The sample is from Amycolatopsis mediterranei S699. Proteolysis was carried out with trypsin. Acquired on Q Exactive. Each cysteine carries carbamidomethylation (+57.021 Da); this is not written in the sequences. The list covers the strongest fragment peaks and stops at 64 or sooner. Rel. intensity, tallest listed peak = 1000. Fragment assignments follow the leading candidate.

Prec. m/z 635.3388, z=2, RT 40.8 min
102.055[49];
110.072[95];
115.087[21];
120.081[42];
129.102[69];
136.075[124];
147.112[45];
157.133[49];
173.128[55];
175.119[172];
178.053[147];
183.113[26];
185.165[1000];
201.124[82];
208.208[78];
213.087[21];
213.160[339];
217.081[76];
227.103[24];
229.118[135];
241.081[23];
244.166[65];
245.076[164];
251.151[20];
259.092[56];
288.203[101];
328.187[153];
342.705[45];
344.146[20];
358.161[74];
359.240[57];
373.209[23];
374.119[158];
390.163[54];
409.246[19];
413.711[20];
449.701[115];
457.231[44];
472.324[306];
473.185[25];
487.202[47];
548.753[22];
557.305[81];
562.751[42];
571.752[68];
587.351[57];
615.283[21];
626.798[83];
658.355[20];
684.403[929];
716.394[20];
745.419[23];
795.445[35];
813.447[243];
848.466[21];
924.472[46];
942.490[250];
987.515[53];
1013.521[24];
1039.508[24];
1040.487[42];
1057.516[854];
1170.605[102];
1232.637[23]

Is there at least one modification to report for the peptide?
No, nothing to report.

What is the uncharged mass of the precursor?
Taking the proton mass 1.00728 off the m/z and then multiplying by 2 gives 1268.663 Da.

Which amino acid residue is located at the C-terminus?
It is arginine (R).

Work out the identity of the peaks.
102.055 Imm-E, 175.119 y1, 185.165 a2, 201.124 int. LD-28, 213.087 int. PD, 213.160 b2, 217.081 int. DE-28, 227.103 int. EP, 229.118 int. LD, 241.081 int. EE-18, 245.076 int. DE, 259.092 int. EE, 288.203 y2, 328.187 b3, 342.705 y6^2, 358.161 int. LDE, 359.240 y3, 374.119 int. DEE, 457.231 b4, 472.324 y4, 487.202 int. LDEE, 587.351 y5, 684.403 y6, 813.447 y7, 924.472 y8-18, 942.490 y8, 1039.508 y9-18, 1040.487 y9-17, 1057.516 y9, 1170.605 y10

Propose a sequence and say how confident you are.
VLDEEPDLALR
Confidence in the match: 99%

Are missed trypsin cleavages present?
No missed cleavages.

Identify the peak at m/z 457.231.
m/z 457.231 is b4: the first 4 residues (VLDE), charge 1+.

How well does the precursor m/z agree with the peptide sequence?
Theoretical m/z 635.3379; mass error +1.4 ppm.

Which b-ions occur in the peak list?
b2, b3 and b4.